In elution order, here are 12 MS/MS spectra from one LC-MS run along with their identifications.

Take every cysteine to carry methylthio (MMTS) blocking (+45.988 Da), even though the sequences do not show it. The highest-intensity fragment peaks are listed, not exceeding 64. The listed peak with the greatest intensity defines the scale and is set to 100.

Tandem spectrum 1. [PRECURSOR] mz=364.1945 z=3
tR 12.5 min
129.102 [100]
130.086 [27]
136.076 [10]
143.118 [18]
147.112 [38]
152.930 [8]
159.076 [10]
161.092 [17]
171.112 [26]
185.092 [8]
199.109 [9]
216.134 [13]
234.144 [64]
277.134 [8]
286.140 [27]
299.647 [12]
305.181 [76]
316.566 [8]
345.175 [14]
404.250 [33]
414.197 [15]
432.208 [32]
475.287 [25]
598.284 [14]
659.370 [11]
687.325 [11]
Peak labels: 147.112 (y1), 234.144 (y2), 305.181 (y3), 404.250 (y4), 475.287 (y5), 659.370 (y7), 432.208 (b4), 687.325 (b7), 129.102 (y1-H2O), 130.086 (y1-NH3), 216.134 (y2-H2O), 414.197 (b4-H2O), 598.284 (b6-H2O), 299.647 (b6-H2O^2), 161.092 (a2), 143.118 (int AV-CO), 159.076 (int SA), 171.112 (int AV), 185.092 (int PS), 345.175 (int TKD)
Top candidate: STKDPSAVASK
Reliability: 99%
Mods: none
Error: -4.5 ppm
Explained intensity: 89%
Cleavages seen: 6 of 10
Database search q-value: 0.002
Measured neutral mass: 1089.562 Da

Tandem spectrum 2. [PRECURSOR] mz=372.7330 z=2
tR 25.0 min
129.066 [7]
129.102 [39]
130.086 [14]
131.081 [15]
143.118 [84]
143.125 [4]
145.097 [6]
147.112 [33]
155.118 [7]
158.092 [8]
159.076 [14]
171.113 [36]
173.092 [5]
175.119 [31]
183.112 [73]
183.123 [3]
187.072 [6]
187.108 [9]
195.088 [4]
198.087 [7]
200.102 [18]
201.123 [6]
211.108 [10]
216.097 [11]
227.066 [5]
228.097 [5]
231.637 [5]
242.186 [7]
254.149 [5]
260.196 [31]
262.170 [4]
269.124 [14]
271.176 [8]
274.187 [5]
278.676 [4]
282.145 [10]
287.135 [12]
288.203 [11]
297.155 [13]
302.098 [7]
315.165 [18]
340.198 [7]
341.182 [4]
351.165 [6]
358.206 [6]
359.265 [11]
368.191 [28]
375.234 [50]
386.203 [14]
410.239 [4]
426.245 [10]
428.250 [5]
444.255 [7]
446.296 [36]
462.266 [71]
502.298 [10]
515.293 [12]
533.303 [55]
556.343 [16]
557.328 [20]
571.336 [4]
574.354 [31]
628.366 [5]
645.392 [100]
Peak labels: 147.112 (y1), 260.196 (y2), 359.265 (y3), 446.296 (y4), 574.354 (y5), 645.392 (y6), 171.113 (b2), 386.203 (b4), 129.102 (y1-H2O), 130.086 (y1-NH3), 242.186 (y2-H2O), 556.343 (y5-H2O), 557.328 (y5-NH3), 278.676 (y5-H2O^2), 628.366 (y6-NH3), 282.145 (b3-NH3), 368.191 (b4-H2O), 143.118 (a2), 271.176 (a3), 358.206 (a4), 187.108 (int SV), 198.087 (int QS-H2O), 200.102 (int AQ), 216.097 (int QS), 269.124 (int AQS-H2O), 287.135 (int AQS), 297.155 (int QSV-H2O), 315.165 (int QSV), 428.250 (int QSVI)
Top candidate: VAQSVIK
Reliability: 99%
Mods: none
Error: -3.6 ppm
Explained intensity: 57%
Cleavages seen: 6 of 6
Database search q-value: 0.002
Measured neutral mass: 743.451 Da

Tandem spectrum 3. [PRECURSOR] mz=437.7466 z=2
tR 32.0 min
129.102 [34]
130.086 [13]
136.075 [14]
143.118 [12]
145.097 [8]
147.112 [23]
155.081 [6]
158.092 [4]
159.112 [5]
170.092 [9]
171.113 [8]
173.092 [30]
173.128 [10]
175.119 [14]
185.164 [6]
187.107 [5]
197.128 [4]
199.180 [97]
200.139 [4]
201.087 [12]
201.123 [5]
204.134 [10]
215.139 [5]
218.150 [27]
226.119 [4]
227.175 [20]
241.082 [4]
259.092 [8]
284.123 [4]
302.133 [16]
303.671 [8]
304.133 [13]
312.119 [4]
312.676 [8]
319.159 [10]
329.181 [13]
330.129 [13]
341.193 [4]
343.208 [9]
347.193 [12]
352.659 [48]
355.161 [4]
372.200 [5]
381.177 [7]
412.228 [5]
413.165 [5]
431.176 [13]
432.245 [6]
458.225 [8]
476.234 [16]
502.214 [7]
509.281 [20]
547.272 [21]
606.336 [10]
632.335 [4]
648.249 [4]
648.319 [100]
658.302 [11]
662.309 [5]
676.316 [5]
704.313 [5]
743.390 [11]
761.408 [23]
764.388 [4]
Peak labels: 147.112 (y1), 218.150 (y2), 347.193 (y3), 476.234 (y4), 547.272 (y5), 648.319 (y6), 761.408 (y7), 227.175 (b2), 129.102 (y1-H2O), 130.086 (y1-NH3), 200.139 (y2-H2O), 201.123 (y2-NH3), 329.181 (y3-H2O), 458.225 (y4-H2O), 743.390 (y7-H2O), 372.200 (y7-H2O^2), 199.180 (a2), 145.097 (int TA-CO), 155.081 (int TA-H2O), 173.092 (int TA), 197.128 (int LT-H2O), 201.087 (int AE), 215.139 (int LT), 241.082 (int EE-H2O), 259.092 (int EE), 284.123 (int TAE-H2O), 302.133 (int TAE), 312.119 (int AEE-H2O), 330.129 (int AEE), 431.176 (int TAEE)
Top candidate: LLTAEEAK
Reliability: 99%
Mods: none
Error: -2.4 ppm
Explained intensity: 65%
Cleavages seen: 7 of 7
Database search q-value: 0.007
Measured neutral mass: 873.479 Da

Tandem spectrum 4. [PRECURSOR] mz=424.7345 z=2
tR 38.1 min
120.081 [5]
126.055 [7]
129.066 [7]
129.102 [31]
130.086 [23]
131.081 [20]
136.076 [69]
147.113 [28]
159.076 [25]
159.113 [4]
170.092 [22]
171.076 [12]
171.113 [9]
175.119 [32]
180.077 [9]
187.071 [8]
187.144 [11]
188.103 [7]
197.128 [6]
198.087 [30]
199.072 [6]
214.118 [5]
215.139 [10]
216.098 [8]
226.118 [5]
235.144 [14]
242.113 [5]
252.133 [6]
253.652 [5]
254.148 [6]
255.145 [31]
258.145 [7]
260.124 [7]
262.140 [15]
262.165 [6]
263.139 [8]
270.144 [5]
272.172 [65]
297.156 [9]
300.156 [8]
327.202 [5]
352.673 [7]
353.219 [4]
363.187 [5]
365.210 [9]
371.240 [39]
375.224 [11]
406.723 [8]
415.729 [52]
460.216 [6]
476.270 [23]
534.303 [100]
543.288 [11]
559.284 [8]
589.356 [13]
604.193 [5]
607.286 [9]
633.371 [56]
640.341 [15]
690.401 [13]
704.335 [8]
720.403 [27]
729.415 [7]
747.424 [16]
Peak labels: 175.119 (y1), 272.172 (y2), 371.240 (y3), 534.303 (y4), 633.371 (y5), 720.403 (y6), 216.098 (b2), 255.145 (y2-NH3), 198.087 (b2-H2O), 199.072 (b2-NH3), 297.156 (b3-H2O), 460.216 (b4-H2O), 559.284 (b5-H2O), 188.103 (a2), 415.729 (precursor-H2O^2), 197.128 (int VP), 235.144 (int VY-CO), 263.139 (int VY), 136.076 (imm. Y)
Top candidate: QSVYVPR
Reliability: 99%
Mods: none
Error: -0.9 ppm
Explained intensity: 55%
Cleavages seen: 6 of 6
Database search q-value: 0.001
Measured neutral mass: 847.454 Da

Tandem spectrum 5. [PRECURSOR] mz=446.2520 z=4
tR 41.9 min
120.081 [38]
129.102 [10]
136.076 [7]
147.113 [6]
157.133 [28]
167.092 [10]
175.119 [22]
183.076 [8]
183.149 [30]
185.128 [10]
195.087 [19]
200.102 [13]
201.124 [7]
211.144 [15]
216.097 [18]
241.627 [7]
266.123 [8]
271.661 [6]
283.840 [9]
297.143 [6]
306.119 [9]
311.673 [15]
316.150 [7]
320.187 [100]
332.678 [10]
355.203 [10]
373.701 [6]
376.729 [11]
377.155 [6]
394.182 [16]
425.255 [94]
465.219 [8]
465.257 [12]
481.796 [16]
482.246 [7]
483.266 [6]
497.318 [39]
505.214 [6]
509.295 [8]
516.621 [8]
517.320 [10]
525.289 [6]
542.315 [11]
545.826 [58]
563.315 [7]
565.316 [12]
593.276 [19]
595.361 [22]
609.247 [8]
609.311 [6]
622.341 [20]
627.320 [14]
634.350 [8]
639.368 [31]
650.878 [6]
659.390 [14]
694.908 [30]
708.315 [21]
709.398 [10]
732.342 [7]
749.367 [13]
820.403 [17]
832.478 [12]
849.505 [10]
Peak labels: 175.119 (y1), 542.315 (y4), 271.661 (y4^2), 639.368 (y5), 320.187 (y5^2), 376.729 (y6^2), 849.505 (y7), 425.255 (y7^2), 283.840 (y7^3), 481.796 (y8^2), 517.320 (y9^2), 545.826 (y10^2), 595.361 (y11^2), 659.390 (y12^2), 694.908 (y13^2), 509.295 (y14^3), 200.102 (b2), 394.182 (b4), 465.219 (b5), 593.276 (b6), 297.143 (b6^2), 749.367 (b8), 820.403 (b9), 525.289 (y4-NH3), 622.341 (y5-NH3), 311.673 (y5-NH3^2), 832.478 (y7-NH3), 650.878 (y12-NH3^2), 183.076 (b2-NH3), 377.155 (b4-NH3), 732.342 (b8-NH3), 563.315 (b12-H2O^2), 157.133 (int AL-CO), 167.092 (int GH-CO), 183.149 (int LP-CO), 185.128 (int AL), 195.087 (int GH), 211.144 (int LP), 266.123 (int GHA), 465.257 (int PPNR)
Top candidate: AQGHAQVGALPLPPNRR
Reliability: 99%
Mods: none
Error: -1.1 ppm
Explained intensity: 73%
Cleavages seen: 13 of 16
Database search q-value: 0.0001
Measured neutral mass: 1780.979 Da

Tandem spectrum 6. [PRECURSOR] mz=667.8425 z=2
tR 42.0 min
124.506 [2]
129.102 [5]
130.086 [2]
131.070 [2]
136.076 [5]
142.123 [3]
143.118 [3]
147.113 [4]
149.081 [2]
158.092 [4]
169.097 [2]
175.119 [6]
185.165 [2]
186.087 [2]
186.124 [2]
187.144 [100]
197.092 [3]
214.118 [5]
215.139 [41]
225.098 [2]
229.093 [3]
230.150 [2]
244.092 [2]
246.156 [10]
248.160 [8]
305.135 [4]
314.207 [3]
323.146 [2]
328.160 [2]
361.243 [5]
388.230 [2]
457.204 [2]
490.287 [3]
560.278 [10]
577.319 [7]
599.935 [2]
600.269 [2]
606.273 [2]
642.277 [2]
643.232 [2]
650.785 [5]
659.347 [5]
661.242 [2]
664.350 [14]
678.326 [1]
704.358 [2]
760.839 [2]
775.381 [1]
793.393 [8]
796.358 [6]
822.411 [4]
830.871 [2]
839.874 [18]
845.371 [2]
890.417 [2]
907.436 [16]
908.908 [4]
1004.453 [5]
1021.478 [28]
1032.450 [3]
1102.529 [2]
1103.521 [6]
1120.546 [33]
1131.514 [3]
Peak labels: 147.113 (y1), 248.160 (y2), 361.243 (y3), 490.287 (y4), 577.319 (y5), 664.350 (y6), 793.393 (y7), 907.436 (y8), 1021.478 (y9), 1120.546 (y10), 215.139 (b2), 314.207 (b3), 129.102 (y1-H2O), 130.086 (y1-NH3), 230.150 (y2-H2O), 775.381 (y7-H2O), 890.417 (y8-NH3), 1004.453 (y9-NH3), 1102.529 (y10-H2O), 1103.521 (y10-NH3), 187.144 (a2), 186.124 (int VN-CO), 214.118 (int VN), 229.093 (int NN), 244.092 (int NE), 328.160 (int VNN), 457.204 (int VNNE)
Top candidate: TIVNNESSEITK
Reliability: 99%
Mods: none
Error: -1.6 ppm
Explained intensity: 71%
Cleavages seen: 10 of 11
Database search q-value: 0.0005
Measured neutral mass: 1333.670 Da

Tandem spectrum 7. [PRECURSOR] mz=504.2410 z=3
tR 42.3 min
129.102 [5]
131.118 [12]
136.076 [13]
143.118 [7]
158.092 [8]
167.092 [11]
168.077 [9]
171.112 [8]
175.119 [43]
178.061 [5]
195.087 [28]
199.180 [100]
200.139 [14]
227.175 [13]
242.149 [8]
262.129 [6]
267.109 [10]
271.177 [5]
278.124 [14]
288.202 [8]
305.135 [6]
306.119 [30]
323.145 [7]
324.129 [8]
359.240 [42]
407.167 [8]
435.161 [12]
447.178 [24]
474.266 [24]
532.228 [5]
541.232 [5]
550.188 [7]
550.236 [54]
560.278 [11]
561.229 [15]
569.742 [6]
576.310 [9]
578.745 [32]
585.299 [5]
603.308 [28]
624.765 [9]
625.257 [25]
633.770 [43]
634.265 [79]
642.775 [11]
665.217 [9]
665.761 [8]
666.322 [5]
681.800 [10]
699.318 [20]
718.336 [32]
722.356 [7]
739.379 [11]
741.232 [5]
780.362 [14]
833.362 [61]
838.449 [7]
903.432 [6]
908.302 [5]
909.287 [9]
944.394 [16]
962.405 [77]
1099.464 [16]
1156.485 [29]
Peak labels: 175.119 (y1), 288.202 (y2), 359.240 (y3), 474.266 (y4), 603.308 (y5), 718.336 (y6), 833.362 (y7), 962.405 (y8), 1099.464 (y9), 550.236 (y9^2), 1156.485 (y10), 578.745 (y10^2), 642.775 (y11^2), 699.318 (y12^2), 227.175 (b2), 158.092 (y1-NH3), 271.177 (y2-NH3), 585.299 (y5-H2O), 944.394 (y8-H2O), 541.232 (y9-H2O^2), 569.742 (y10-H2O^2), 633.770 (y11-H2O^2), 634.265 (y11-NH3^2), 199.180 (a2), 167.092 (int GH-CO), 195.087 (int GH), 242.149 (int LQ), 267.109 (int HE), 306.119 (int GHE-H2O), 323.145 (int QGH), 324.129 (int GHE)
Top candidate: LLQGHEDDEDAIR
Reliability: 99%
Mods: none
Error: -3.2 ppm
Explained intensity: 73%
Cleavages seen: 12 of 12
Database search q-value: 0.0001
Measured neutral mass: 1509.701 Da

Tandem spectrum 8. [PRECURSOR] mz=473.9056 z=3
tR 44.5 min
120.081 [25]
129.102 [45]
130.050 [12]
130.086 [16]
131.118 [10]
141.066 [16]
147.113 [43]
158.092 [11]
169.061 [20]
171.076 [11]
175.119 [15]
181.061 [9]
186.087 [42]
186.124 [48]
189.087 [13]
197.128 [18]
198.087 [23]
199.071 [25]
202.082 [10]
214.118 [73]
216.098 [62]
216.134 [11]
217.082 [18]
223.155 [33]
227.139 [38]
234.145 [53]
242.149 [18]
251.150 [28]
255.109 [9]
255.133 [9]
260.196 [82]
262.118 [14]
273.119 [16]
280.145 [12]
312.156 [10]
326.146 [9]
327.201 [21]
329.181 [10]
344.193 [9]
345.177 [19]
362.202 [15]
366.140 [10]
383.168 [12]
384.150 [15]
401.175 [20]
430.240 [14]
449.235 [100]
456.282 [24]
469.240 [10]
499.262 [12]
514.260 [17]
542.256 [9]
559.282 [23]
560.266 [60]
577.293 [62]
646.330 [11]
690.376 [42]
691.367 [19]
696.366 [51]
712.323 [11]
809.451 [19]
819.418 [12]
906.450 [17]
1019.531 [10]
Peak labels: 147.113 (y1), 234.145 (y2), 362.202 (y3), 449.235 (y4), 577.293 (y5), 690.376 (y6), 819.418 (y7), 906.450 (y8), 1019.531 (y9), 186.087 (b2), 273.119 (b3), 401.175 (b4), 514.260 (b5), 129.102 (y1-H2O), 130.086 (y1-NH3), 216.134 (y2-H2O), 344.193 (y3-H2O), 345.177 (y3-NH3), 559.282 (y5-H2O), 560.266 (y5-NH3), 280.145 (y5-H2O^2), 169.061 (b2-NH3), 255.109 (b3-H2O), 383.168 (b4-H2O), 384.150 (b4-NH3), 712.323 (b7-H2O), 158.092 (a2), 189.087 (int SE-CO), 198.087 (int SQ-H2O), 199.071 (int SE-H2O), 202.082 (int NS), 216.098 (int SQ), 217.082 (int SE), 242.149 (int QL), 329.181 (int SQL)
Top candidate: ANSQLSELQSQSK
Reliability: 99%
Mods: none
Error: -3.6 ppm
Explained intensity: 58%
Cleavages seen: 11 of 12
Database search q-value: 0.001
Measured neutral mass: 1418.695 Da

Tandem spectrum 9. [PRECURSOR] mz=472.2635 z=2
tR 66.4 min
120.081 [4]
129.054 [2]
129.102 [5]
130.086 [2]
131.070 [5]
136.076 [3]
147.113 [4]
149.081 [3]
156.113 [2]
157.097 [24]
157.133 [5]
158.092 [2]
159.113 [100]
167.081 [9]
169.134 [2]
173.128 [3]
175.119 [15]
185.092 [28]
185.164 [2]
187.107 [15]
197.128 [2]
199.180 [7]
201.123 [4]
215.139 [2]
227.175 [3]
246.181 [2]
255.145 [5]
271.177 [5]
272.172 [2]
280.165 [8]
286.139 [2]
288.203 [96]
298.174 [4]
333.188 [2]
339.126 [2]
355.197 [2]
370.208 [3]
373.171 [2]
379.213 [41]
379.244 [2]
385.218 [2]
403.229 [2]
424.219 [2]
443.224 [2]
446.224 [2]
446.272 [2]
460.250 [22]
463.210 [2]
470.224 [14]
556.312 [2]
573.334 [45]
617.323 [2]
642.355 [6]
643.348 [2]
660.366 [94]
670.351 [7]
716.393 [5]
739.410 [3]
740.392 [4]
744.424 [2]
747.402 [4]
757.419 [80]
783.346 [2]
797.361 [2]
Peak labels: 175.119 (y1), 288.203 (y2), 403.229 (y3), 460.250 (y4), 573.334 (y5), 660.366 (y6), 757.419 (y7), 379.213 (y7^2), 187.107 (b2), 158.092 (y1-NH3), 271.177 (y2-NH3), 385.218 (y3-H2O), 443.224 (y4-NH3), 556.312 (y5-NH3), 642.355 (y6-H2O), 739.410 (y7-H2O), 740.392 (y7-NH3), 370.208 (y7-H2O^2), 159.113 (a2), 157.097 (int PS-CO), 167.081 (int PS-H2O), 169.134 (int VP-CO), 173.128 (int SL-CO), 185.092 (int PS), 197.128 (int VP), 201.123 (int SL), 280.165 (int PSL-H2O), 286.139 (int LGD), 298.174 (int PSL), 355.197 (int PSLG), 373.171 (int SLGD), 470.224 (int PSLGD)
Top candidate: SVPSLGDLR
Reliability: 99%
Mods: none
Error: -1.1 ppm
Explained intensity: 87%
Cleavages seen: 7 of 8
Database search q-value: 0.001
Measured neutral mass: 942.512 Da

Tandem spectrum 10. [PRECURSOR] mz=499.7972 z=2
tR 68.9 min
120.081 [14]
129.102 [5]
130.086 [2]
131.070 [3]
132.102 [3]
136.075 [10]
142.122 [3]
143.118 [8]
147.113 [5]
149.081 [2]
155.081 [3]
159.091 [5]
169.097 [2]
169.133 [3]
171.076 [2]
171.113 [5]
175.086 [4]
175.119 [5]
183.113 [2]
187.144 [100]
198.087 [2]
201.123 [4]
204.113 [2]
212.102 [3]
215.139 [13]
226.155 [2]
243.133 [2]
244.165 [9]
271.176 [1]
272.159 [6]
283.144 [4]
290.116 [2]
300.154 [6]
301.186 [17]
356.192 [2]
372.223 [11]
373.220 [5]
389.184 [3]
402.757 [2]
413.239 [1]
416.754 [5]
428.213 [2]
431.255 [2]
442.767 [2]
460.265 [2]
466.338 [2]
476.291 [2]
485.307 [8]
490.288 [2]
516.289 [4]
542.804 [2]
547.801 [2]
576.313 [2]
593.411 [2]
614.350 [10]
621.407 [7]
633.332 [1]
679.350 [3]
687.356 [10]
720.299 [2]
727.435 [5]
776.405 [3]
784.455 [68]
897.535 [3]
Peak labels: 147.113 (y1), 244.165 (y2), 301.186 (y3), 372.223 (y4), 485.307 (y5), 614.350 (y6), 727.435 (y7), 784.455 (y8), 897.535 (y9), 215.139 (b2), 272.159 (b3), 129.102 (y1-H2O), 130.086 (y1-NH3), 226.155 (y2-H2O), 187.144 (a2), 143.118 (int LG-CO), 155.081 (int GP), 171.113 (int LG), 243.133 (int LE), 300.154 (int GLE), 413.239 (int LGLE)
Top candidate: TLGLEIAGPK
Reliability: 99%
Mods: none
Error: -0.9 ppm
Explained intensity: 67%
Cleavages seen: 9 of 9
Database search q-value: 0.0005
Measured neutral mass: 997.580 Da

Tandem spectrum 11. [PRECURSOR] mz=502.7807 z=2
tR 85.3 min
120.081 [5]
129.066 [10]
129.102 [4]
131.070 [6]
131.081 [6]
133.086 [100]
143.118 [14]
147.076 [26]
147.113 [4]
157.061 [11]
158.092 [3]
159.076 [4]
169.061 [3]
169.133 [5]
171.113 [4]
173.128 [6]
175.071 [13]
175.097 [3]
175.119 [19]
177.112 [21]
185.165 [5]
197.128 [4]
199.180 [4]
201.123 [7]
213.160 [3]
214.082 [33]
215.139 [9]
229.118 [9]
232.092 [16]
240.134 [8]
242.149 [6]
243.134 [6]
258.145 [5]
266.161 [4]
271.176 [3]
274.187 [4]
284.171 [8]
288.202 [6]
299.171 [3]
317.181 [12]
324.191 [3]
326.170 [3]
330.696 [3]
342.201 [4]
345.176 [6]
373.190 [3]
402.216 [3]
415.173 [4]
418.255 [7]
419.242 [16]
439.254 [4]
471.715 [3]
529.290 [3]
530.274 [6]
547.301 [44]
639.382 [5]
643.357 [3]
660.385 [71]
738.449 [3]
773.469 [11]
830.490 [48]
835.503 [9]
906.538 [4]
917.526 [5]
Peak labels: 175.119 (y1), 288.202 (y2), 419.242 (y3), 547.301 (y4), 660.385 (y5), 330.696 (y5^2), 773.469 (y6), 830.490 (y7), 917.526 (y8), 175.071 (b2), 232.092 (b3), 345.176 (b4), 158.092 (y1-NH3), 271.176 (y2-NH3), 402.216 (y3-NH3), 529.290 (y4-H2O), 530.274 (y4-NH3), 643.357 (y5-NH3), 157.061 (b2-H2O), 214.082 (b3-H2O), 147.076 (a2), 317.181 (a4), 143.118 (int GL-CO), 171.113 (int GL), 240.134 (int SGL-H2O), 242.149 (int LQ), 258.145 (int SGL), 373.190 (int LQM)
Top candidate: SSGLLQMLR
Reliability: 99%
Mods: none
Error: -1.6 ppm
Explained intensity: 58%
Cleavages seen: 8 of 8
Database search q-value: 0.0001
Measured neutral mass: 1003.547 Da

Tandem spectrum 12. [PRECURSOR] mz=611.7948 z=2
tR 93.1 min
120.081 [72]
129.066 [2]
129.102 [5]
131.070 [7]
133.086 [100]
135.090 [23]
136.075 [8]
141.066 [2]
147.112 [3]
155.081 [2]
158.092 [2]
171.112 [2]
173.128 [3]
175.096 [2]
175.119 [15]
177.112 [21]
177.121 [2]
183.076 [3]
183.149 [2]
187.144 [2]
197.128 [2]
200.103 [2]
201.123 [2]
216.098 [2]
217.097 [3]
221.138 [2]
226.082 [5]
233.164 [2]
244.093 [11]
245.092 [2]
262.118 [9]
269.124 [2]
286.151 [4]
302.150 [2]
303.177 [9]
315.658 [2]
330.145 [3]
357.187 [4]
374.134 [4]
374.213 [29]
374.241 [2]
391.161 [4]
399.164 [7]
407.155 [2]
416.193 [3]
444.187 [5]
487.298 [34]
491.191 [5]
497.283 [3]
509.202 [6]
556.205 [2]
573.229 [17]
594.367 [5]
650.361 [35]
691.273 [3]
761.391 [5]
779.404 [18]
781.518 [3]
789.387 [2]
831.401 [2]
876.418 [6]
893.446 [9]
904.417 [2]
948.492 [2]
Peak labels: 175.119 (y1), 303.177 (y2), 374.213 (y3), 487.298 (y4), 650.361 (y5), 779.404 (y6), 893.446 (y7), 183.076 (b2), 330.145 (b3), 444.187 (b4), 573.229 (b5), 158.092 (y1-NH3), 286.151 (y2-NH3), 357.187 (y3-NH3), 761.391 (y6-H2O), 876.418 (y7-NH3), 556.205 (b5-NH3), 155.081 (a2), 302.150 (a3), 416.193 (a4), 200.103 (int AQ), 216.098 (int NE-CO), 226.082 (int NE-H2O), 244.093 (int NE), 262.118 (int FN), 391.161 (int FNE), 407.155 (int NEY), 120.081 (imm. F), 136.075 (imm. Y)
Top candidate: [Gln->pyro-Glu]-QAFNEYLAQR
Reliability: 99%
Mods: cyclisation to pyroglutamate on the N-terminus
Error: -2.3 ppm
Explained intensity: 58%
Cleavages seen: 8 of 9
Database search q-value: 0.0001
Measured neutral mass: 1221.575 Da

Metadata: The sample analysed here came from Marchantia polymorpha. Digestion was done with trypsin. Spectra were acquired by HCD fragmentation; the instrument was Orbitrap Exploris 480.